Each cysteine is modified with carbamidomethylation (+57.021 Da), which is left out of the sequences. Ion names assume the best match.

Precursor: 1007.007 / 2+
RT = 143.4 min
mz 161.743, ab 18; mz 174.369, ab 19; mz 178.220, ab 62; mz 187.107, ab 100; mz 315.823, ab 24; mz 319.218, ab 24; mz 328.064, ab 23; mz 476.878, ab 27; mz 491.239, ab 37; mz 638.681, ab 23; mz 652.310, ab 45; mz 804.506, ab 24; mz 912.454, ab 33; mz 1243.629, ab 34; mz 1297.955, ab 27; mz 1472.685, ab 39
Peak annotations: 187.107 = y2 | 491.239 = b9-H2O 2+ | 652.310 = b6 | 912.454 = b8 | 1243.629 = b11 | 1472.685 = b13
Proposed sequence: HSQDLAFLSMLNDIAAVPA (probable, 90%)
Formula: C89H141N23O28S; Theoretical neutral mass: 2012.0037 Da; Intensity explained: 51%; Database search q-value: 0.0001; Protein: Fatty acid synthase (FASN, P49327); Residues: 444-462; Species: Homo sapiens; Observed mass: 2011.999 Da; Residues the ladder does not order: H1-A6, F7-L8, S9-L11, N12-D13, I14-V17, P18-A19

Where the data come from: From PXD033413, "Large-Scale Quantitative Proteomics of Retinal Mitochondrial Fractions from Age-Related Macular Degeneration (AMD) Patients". Sample organism: Homo sapiens. Conditions of this sample: material: retinal pigment epithelium, organelle-enriched fraction; clinical group: early AMD (Minnesota Grading System stage 2). Proteolysis was carried out with trypsin. Instrument used: Orbitrap Fusion Lumos.